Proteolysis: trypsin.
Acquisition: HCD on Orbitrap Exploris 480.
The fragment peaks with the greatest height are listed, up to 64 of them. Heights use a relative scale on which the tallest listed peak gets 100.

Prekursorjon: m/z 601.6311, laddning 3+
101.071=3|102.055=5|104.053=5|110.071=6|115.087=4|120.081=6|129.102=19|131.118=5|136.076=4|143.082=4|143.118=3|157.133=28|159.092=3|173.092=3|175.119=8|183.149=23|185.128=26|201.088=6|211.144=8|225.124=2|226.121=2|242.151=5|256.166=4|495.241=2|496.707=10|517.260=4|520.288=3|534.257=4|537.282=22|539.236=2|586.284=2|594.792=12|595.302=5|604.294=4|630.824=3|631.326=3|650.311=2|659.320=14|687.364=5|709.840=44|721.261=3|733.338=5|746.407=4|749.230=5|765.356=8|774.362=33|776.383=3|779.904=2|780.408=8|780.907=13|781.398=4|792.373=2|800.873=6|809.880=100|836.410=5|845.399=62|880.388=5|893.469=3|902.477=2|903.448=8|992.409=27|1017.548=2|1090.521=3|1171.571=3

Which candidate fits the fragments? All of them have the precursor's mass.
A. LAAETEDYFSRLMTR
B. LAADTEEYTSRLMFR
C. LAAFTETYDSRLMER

LAAETEDYFSRLMTR, option A. The matched b and y ions number 11 for A, 7 for B and 7 for C.

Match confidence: 0.99
Peak assignments: 175.119 y1 | 520.288 y4 | 537.282 y8^2 | 594.792 y9^2 | 659.320 y10^2 | 709.840 y11^2 | 774.362 y12^2 | 809.880 y13^2 | 845.399 y14^2 | 185.128 b2 | 256.166 b3 | 893.469 y7-17 | 586.284 y9-17^2 | 650.311 y10-18^2 | 765.356 y12-18^2 | 800.873 y13-18^2 | 157.133 a2 | 115.087 AA-28 internal | 143.082 AA internal | 173.092 AE-28 internal | 201.088 AE internal | 102.055 imm. E | 104.053 imm. M | 120.081 imm. F | 136.076 imm. Y